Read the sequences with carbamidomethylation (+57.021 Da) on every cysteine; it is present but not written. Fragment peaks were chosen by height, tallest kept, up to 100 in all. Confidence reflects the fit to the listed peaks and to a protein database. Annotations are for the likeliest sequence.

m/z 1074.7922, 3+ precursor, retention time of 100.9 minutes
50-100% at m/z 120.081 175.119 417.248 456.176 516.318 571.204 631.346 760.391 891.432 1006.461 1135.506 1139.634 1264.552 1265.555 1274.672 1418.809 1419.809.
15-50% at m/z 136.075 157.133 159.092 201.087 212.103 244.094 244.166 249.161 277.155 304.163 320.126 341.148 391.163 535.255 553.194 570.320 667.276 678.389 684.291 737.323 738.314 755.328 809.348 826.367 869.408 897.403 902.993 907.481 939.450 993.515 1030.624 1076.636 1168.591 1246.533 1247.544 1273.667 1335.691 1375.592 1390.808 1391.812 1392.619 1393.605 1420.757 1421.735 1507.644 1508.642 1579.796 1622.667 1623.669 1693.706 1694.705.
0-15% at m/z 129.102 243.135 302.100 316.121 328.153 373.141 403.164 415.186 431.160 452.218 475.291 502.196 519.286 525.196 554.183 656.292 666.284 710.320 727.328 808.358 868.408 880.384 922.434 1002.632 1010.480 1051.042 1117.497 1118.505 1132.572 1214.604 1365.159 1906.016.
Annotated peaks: y1 +R at 175.119, y2 +E at 304.163, y3 +L at 417.248, y4 +V at 516.318, y5 +D at 631.346, y6 +E at 760.391, y7 +M at 891.432, y8 +D at 1006.461, y9 +E at 1135.506, y10 +E at 1264.552, y11 +Q at 1392.619, y12 +D at 1507.644, y13 +D at 1622.667, y14 +A at 1693.706, b7 at 755.328, b8 +L at 868.408, b9 +A at 939.450, b10 +A at 1010.480, y9-H2O at 1117.497, y10-H2O at 1246.533, y11-NH3 at 1375.592, b7-H2O at 737.323, b9-NH3 at 922.434, a2 at 157.133, a7 at 727.328, internal-EDG at 302.100, internal-DGF at 320.126, internal-PNE at 341.148, internal-DQE at 373.141, internal-DGFA at 391.163, internal-DDLA at 415.186, internal-PNED at 456.176, internal-PNEDD at 571.204, internal-PNEDDL at 684.291, imm(F) at 120.081, y9-H2O iso1 at 1118.505, y10-H2O iso1 at 1247.544, y10 iso1 at 1265.555, y12 iso1 at 1508.642, y13 iso1 at 1623.669, y14 iso1 at 1694.705
Assignment: ALPNEDDLAAAEDGFADDQEEDMEDVLER
Match confidence: 99%
Elemental formula: C132H200N34O58S | Theoretical neutral mass: 3221.3466 Da | Precursor mass error: +2.5 ppm | Share of listed intensity explained: 56% | Bonds covered: 18 of 28 | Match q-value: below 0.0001 | Protein match: Myb family DNA-binding domain-containing protein (TGME49_275480, S8GDA5) | Neutral mass: 3221.355 Da | Order not fixed by the main ion series: A1-D7, A11-F15

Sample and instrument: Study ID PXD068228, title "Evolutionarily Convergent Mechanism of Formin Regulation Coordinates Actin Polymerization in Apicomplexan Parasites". This sample is of Toxoplasma gondii ME49 origin. The study asks how formin 1 (FRM1) in Toxoplasma gondii is positioned at the parasite apex and regulated during the switch from intracellular replication to motility. Proteins bound to beads, likely co-purifying with FRM1, were identified by mass spectrometry; this revealed a complex with a protein methyltransferase. Sample conditions: strain: ME49; extract: in-gel tryptic digest. Proteins were digested with trypsin. Instrument for these spectra: Orbitrap Eclipse.